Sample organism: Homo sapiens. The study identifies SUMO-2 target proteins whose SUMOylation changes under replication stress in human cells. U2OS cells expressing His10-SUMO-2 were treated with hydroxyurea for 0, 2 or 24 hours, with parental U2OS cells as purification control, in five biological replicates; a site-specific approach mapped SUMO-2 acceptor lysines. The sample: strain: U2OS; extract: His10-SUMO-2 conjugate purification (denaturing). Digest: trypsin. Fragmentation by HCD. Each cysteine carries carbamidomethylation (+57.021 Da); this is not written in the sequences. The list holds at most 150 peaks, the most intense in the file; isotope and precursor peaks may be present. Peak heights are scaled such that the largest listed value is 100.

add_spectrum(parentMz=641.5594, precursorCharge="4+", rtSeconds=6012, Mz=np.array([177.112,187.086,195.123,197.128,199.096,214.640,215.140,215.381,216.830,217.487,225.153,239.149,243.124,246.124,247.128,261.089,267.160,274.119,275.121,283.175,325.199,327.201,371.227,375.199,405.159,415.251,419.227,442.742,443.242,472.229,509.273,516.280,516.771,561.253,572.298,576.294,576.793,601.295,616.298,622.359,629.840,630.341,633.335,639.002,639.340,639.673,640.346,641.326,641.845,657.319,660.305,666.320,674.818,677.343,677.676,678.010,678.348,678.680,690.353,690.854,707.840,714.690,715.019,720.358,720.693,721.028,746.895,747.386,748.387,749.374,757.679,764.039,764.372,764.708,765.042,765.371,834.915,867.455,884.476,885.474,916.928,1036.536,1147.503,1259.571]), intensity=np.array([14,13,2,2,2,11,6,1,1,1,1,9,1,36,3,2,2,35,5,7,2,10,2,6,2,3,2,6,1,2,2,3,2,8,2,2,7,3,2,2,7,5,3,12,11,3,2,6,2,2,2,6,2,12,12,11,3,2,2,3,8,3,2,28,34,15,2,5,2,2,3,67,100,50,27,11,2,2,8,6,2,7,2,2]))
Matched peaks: 214.640 is y3^2 +RPR, 884.476 is y7, 442.742 is y7^2, 516.280 is y8^2 +F, 629.840 is y10^2 +NI, 572.298 is y14^3, 639.002 is y16^3 +SL, 677.343 is y17^3 +D, 720.358 is y18^3 +E, 764.039 is y19^3 +M, 274.119 is b2 +SW, 405.159 is b3 +M, 867.455 is y7-NH3, 246.124 is a2, 261.089 is ME internal, 215.140 is y3^2 iso1, 247.128 is a2 iso1, 275.121 is b2 iso1, 443.242 is y7^2 iso1, 630.341 is y10^2 iso1, 639.340 is y16^3 iso1, 639.673 is y16^3 iso2, 677.676 is y17^3 iso1, 678.010 is y17^3 iso2, 678.348 is y17^3 iso3, 720.693 is y18^3 iso1, 721.028 is y18^3 iso2, 764.372 is y19^3 iso1, 764.708 is y19^3 iso2, 765.042 is y19^3 iso3, 885.474 is y7 iso1
Proposed peptide: SWMEDSLNRADNIFPFPDRPR [highly likely, 90%]
Modified residues: none; Formula: C113H167N33O34S; Precursor error: +0.4 ppm